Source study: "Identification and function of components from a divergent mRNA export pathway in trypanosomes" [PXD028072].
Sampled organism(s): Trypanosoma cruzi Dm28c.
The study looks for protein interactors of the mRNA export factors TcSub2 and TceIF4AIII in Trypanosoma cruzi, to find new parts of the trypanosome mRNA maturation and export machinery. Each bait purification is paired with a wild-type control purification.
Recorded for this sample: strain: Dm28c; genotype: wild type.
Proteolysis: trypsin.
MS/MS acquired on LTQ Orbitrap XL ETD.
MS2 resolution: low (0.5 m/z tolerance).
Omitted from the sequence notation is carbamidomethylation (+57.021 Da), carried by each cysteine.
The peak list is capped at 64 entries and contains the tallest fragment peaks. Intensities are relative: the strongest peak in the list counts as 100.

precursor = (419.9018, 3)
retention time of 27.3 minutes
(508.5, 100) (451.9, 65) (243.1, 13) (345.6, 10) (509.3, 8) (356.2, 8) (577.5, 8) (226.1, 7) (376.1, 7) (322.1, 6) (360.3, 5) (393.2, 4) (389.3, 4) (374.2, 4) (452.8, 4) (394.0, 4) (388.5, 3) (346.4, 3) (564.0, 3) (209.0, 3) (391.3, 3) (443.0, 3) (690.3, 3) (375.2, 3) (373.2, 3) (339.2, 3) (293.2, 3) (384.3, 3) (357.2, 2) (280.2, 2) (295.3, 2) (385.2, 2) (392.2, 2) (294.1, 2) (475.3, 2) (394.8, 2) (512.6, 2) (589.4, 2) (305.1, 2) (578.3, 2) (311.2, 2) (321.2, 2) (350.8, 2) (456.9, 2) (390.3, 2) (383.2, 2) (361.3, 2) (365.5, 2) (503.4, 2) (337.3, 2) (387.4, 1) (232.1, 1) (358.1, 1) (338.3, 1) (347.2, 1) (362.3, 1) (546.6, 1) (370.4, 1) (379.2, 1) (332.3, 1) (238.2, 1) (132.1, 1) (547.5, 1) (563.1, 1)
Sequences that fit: {"NQIVLTNDKGR": 0.50, "NQIVITNDKGR": 0.50}
Mass alone cannot separate the I and L versions.
Observed mass: 1256.684 Da
Annotated peaks, taking the likeliest candidate: 226.1 -> b2-NH3, 243.1 -> b2, 295.3 -> y5++, 345.6 -> y6++, 356.2 -> b3, 357.2 -> b3 13C, 360.3 -> y3, 361.3 -> y3 13C, 451.9 -> y8++, 475.3 -> y4, 508.5 -> y9++, 589.4 -> y5, 690.3 -> y6